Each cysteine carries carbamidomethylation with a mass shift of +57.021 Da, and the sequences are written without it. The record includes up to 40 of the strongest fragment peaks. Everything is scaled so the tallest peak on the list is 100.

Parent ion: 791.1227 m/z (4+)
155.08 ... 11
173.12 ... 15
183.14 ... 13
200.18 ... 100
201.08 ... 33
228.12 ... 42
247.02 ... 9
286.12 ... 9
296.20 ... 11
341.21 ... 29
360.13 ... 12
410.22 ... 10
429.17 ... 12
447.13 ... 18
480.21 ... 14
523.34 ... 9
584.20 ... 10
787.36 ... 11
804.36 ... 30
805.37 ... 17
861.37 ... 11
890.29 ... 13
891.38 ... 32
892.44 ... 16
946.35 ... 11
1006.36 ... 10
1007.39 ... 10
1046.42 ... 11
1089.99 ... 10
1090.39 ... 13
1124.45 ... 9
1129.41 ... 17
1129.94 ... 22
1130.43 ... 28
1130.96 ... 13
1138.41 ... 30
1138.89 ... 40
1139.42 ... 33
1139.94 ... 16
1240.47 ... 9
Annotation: y4+ at 480.21, y7+ +PNL at 804.36, y8+ +S at 891.38, y9+ +D at 1006.36, y11+ +SF at 1240.47, y16++ at 890.29, y17++ +L at 946.35, y19++ +TV at 1046.42, y20++ +S at 1090.39, y21++ +P at 1138.89, b2+ +NI at 228.12, b3+ +L at 341.21, b7+ at 787.36, b16++ at 861.37, b4-H2O+ at 410.22, b5-H2O+ at 523.34, a2+ at 200.18, y21-NH3++ or y21-H2O++ at 1129.94, y7+ isotope at 805.37, y8+ isotope at 892.44
Ranked matches:
* NILSLMDVPSTVLADNAESFDSPNLGEFK plus a calcium ion in place of two protons (+37.947 Da), site not determined | 0.40
Observed mass: 3160.462 Da

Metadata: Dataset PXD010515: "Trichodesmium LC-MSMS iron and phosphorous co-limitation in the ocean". The biological material was derived from Trichodesmium erythraeum IMS101. Sample conditions: strain: IMS101. The protease here was trypsin. The measurements were made on Orbitrap Fusion. The fragment scans are low resolution (about ±0.5 m/z).